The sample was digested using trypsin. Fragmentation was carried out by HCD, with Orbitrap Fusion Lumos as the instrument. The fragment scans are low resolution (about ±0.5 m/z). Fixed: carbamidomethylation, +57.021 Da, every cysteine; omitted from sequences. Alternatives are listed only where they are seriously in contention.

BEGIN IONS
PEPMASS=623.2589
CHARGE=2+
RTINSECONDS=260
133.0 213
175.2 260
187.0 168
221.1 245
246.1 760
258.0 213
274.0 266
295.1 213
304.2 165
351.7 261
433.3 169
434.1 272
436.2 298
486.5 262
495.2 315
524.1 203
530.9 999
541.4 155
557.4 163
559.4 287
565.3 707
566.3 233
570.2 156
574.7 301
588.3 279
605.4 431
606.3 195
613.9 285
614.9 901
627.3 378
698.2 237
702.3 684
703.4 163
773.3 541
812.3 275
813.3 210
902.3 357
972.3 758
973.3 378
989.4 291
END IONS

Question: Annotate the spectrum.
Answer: {"175.2": "y1", "304.2": "y2", "433.3": "y3", "570.2": "y4", "627.3": "y5", "698.2": "y6", "812.3": "y7", "972.3": "y8", "274.0": "b2", "434.1": "b3", "813.3": "b7", "133.0": "a1", "246.1": "a2", "973.3": "y8+i"}

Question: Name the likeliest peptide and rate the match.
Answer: CLCNAGHEER, very strong, 99%